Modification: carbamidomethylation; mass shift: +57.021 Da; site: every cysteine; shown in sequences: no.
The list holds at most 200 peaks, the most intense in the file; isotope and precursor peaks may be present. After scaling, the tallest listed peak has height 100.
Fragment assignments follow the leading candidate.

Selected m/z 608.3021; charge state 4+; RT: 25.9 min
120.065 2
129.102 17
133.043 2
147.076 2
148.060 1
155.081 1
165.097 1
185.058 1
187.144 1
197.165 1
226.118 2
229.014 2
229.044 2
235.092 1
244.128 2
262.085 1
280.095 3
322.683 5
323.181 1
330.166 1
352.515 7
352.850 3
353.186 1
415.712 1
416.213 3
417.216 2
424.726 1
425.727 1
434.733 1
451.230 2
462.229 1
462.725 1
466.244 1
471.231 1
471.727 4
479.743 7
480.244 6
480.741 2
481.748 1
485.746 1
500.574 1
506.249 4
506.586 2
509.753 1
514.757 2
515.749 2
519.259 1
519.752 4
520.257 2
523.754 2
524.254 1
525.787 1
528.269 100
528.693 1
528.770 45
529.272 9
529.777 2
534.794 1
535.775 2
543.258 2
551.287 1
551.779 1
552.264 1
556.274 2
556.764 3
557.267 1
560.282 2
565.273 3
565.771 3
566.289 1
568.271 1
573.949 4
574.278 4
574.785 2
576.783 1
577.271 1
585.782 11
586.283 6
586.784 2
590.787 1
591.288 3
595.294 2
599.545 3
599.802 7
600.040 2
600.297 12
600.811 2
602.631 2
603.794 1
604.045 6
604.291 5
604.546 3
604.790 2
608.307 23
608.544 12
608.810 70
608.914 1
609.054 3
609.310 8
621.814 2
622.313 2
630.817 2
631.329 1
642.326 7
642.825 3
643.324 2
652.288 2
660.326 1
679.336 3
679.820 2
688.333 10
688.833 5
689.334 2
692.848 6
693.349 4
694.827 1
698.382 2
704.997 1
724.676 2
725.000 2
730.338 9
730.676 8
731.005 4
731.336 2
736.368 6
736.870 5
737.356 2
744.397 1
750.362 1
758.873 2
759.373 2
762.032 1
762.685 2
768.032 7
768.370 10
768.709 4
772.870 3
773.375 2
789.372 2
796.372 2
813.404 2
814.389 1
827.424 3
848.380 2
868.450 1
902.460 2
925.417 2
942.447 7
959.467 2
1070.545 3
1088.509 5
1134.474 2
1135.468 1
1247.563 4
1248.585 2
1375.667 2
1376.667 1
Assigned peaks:
322.683: y7^2
415.712: y9^2
451.230: y10^2
479.743: y11^2
528.269: y12^2
352.515: y12^3
585.782: y13^2
642.326: y14^2
692.848: y15^2
462.229: y15^3
736.368: y16^2
730.338: y22^3
768.032: y23^3
416.213: b7^2
959.467: b8
523.754: b9^2
630.817: b11^2
1375.667: b12
688.333: b12^2
519.259: y12-H2O^2
519.752: y12-NH3^2
576.783: y13-H2O^2
577.271: y13-NH3^2
813.404: b7-H2O
814.389: b7-NH3
942.447: b8-NH3
471.231: b8-H2O^2
471.727: b8-NH3^2
514.757: b9-H2O^2
565.273: b10-H2O^2
621.814: b11-H2O^2
622.313: b11-NH3^2
679.336: b12-H2O^2
679.820: b12-NH3^2
603.794: precursor-H2O^4
604.045: precursor-NH3^4
155.081: internal PG
226.118: internal PGA
330.166: internal TLD
133.043: imm C(cam)
323.181: y7^2 13C
352.850: y12^3 13C
353.186: y12^3 13C2
480.244: y11^2 13C
480.741: y11^2 13C2
520.257: y12-NH3^2 13C
524.254: b9^2 13C
528.770: y12^2 13C
529.272: y12^2 13C2
529.777: y12^2 13C3
565.771: b10-H2O^2 13C
586.283: y13^2 13C
586.784: y13^2 13C2
604.291: precursor-NH3^4 13C
604.546: precursor-NH3^4 13C2
642.825: y14^2 13C
643.324: y14^2 13C2
688.833: b12^2 13C
689.334: b12^2 13C2
693.349: y15^2 13C
730.676: y22^3 13C
731.005: y22^3 13C2
731.336: y22^3 13C3
736.870: y16^2 13C
768.370: y23^3 13C
768.709: y23^3 13C2
1376.667: b12 13C
Suggested sequence: KLGRCESQSTLDPGAGEARAGGGR
Certainty: firm
Mods: only the fixed ones | Molecular formula: C96H164N36O36S | Bond coverage: 12 of 23 | Source protein: Neuronal pentraxin-1 (NPTX1, Q15818) | Residues: 85-108 | Species: Homo sapiens | Order taken from the database: G3-S7, G16-E17, A18-R24

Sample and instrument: Source species: Homo sapiens. Experimental condition: material: frontal cortex; clinical group: Alzheimer's disease. Proteolytic enzyme: Lys-N. Measured on Orbitrap Eclipse (HCD).